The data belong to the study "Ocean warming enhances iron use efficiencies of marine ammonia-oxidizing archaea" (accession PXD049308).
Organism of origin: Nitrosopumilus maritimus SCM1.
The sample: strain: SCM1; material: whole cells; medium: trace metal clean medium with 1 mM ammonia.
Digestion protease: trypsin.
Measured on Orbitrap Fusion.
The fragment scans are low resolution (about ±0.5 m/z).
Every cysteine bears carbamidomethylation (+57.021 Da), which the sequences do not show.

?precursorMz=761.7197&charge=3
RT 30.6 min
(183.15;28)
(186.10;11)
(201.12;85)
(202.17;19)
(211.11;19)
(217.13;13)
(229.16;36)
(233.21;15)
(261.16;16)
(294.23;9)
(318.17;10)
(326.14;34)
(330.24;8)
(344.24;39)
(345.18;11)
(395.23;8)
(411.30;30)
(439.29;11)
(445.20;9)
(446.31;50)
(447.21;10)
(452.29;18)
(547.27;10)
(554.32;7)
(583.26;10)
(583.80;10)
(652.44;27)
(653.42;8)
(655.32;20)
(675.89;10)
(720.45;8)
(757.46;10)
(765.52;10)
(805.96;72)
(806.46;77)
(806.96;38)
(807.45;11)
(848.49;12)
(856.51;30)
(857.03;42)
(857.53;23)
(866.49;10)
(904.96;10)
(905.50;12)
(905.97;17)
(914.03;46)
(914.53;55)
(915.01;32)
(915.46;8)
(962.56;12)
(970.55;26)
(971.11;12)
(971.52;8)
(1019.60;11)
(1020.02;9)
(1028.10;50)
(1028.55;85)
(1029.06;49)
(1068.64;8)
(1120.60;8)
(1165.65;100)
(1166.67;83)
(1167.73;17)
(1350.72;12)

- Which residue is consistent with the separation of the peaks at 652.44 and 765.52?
  Delta = 113.08; match: leucine or isoleucine (L/I) (residue mass 113.08).

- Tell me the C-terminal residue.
  K, that is, lysine.

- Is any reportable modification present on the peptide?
  The answer is no.

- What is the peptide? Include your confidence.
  {"EVDIDTPYGKPSDTITVGTFK": "near certain"}

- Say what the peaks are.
  a(2)	201.12
b(2)-H2O	211.11
b(2)	229.16
y(2)	294.23
b(3)-H2O	326.14
b(3)	344.24
y(3)	395.23
b(4)-H2O	439.29
y(4)	452.29
b(5)-H2O	554.32
y(11)²⁺	583.26
y(6)	652.44
y(6) M+1	653.42
b(6)-H2O	655.32
y(13)²⁺	675.89
y(14)²⁺	757.46
y(7)	765.52
y(15)²⁺	805.96
y(8)-H2O	848.49
y(16)²⁺	856.51
y(8)	866.49
y(17)-H2O²⁺	904.96
y(17)²⁺	914.03
y(18)²⁺	970.55
y(19)²⁺	1028.10
y(10)	1068.64
y(11)	1165.65
y(11) M+1	1166.67
y(13)	1350.72

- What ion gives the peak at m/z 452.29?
  The ion observed at m/z 452.29 is y(4). It represents the last 4 residues (GTFK), charge 1+.

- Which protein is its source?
  S-methyl-5'-thioadenosine phosphorylase (mtnP, A9A3N5), residues 26 to 46.

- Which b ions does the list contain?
  b2 and b3.

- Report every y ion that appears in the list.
  y2, y3, y4, y6, y7, y8, y10, y11, y13, y14, y15, y16, y17, y18 and y19.